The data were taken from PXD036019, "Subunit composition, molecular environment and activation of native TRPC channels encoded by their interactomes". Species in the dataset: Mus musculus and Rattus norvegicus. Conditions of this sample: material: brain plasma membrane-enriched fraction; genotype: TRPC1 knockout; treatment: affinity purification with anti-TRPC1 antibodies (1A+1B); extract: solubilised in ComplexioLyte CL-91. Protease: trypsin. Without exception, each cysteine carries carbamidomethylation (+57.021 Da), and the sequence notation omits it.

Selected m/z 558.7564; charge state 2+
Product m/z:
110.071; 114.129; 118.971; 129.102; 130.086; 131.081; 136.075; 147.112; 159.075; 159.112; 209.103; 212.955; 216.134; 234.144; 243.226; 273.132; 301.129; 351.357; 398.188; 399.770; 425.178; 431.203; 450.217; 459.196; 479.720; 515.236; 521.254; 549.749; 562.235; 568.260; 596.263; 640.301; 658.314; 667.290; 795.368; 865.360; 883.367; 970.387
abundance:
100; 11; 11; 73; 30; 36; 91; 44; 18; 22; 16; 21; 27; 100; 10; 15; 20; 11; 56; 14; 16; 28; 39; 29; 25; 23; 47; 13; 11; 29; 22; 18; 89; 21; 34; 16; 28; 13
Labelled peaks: y1 = 147.11 | y2 = 234.14 | y4 = 450.22 | y5 = 521.25 | y6 = 658.31 | y7 = 795.37 | y7++ = 398.19 | y8++ = 479.72 | y9++ = 515.24 | b2 = 159.08 | b4 = 459.20 | b5 = 596.26 | b6 = 667.29 | b8 = 883.37 | b9 = 970.39 | y1-H2O = 129.10 | y1-NH3 = 130.09 | y2-H2O = 216.13 | y6-H2O = 640.30 | b8-H2O = 865.36 | a2 = 131.08 | a4 = 431.20 | a5 = 568.26 | p-H2O++ = 549.75 | internal HA = 209.10 | internal YH-CO = 273.13 | internal YH = 301.13 | internal HASE = 425.18 | H immonium = 110.07 | Y immonium = 136.08
Peptide call: SAYHHASESK (0.99)
Elemental formula: C47H69N15O17 | Monoisotopic mass: 1115.4996 Da | Intensity explained: 91% | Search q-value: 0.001 | Protein match: Protein bassoon (Bsn, O88737) | Protein positions: 3722-3731 | Species: Mus musculus | Observed mass: 1115.498 Da | Cleavage: one end was not made by the enzyme | Order not shown by the fragments: S7-E8